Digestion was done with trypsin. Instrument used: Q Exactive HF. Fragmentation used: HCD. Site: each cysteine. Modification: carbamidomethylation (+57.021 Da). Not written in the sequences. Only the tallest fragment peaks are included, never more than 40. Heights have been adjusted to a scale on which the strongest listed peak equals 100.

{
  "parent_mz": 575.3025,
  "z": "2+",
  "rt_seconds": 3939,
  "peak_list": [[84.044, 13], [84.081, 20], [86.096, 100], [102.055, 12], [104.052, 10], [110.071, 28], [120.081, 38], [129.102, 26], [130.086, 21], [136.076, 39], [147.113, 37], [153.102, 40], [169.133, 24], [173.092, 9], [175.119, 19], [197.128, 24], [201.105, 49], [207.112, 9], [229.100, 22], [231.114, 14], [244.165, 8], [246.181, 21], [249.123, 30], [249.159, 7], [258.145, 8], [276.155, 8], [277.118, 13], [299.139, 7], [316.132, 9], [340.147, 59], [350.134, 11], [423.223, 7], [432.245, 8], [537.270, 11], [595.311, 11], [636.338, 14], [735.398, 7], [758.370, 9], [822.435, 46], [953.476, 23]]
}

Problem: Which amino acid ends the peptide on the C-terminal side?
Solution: K, lysine.

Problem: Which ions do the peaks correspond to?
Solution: 147.113 y1 +K, 276.155 y2 +E, 423.223 y3 +F, 537.270 y4 +N, 636.338 y5 +V, 735.398 y6 +V, 822.435 y7 +S, 953.476 y8 +M, 197.128 b2 +VP, 129.102 y1-H2O, 130.086 y1-NH3, 258.145 y2-H2O, 169.133 a2, 316.132 int. PMS, 84.044 immonium E-H2O, 84.081 immonium K-NH3, 102.055 immonium E, 104.052 immonium M, 120.081 immonium F

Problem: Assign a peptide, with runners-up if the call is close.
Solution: VPMSVVNFEK - confident

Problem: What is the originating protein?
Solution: Large ribosomal subunit protein bL9m (MRPL9, Q9BYD2, Homo sapiens), residues 233 to 242.

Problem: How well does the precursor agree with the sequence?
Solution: The error is +0.4 ppm, given a calculated m/z of 575.3023.

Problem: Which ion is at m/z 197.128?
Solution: At m/z 197.128 the ion is b2, which denotes the first 2 residues (VP), charge 1+.